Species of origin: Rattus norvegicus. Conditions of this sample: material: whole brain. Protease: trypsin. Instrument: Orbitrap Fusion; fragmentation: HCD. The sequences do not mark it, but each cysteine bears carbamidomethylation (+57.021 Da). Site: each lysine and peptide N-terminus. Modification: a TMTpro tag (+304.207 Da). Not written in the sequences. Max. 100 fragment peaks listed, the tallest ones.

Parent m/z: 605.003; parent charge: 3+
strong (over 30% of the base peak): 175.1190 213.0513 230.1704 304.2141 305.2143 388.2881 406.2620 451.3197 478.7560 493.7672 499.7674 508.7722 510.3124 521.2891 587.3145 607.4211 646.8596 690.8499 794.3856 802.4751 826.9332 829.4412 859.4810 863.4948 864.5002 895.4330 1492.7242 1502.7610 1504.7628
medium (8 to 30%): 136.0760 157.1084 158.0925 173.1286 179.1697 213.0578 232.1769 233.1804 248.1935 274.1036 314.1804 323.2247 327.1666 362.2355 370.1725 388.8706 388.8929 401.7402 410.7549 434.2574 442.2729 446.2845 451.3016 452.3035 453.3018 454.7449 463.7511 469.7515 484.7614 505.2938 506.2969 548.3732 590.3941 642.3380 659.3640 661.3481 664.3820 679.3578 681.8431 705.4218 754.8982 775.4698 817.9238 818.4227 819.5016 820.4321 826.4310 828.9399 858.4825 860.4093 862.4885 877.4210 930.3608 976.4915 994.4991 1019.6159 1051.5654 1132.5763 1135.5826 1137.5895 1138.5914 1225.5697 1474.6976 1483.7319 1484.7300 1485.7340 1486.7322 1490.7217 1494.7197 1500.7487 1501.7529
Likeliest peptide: TDTGDTVPDRK
Conf.: near certain
Other contenders: nothing close
Modified residues: only the fixed ones
Matched intensity: 32%
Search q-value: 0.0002
Marked peaks:
274.10,internal DTG
304.21,y2++
305.21,intact tag
401.74,y4-NH3++
406.26,b1
451.32,y1
510.31,y6++
521.29,b2
590.39,y2-NH3
607.42,y2
646.86,y9++
661.35,b4-H2O
679.36,b4
681.84,b10++
705.42,y3-NH3
794.39,b5
802.48,y4-NH3
819.50,y4
877.42,b6-H2O
895.43,b6
976.49,b7-H2O
994.50,b7
1019.62,y6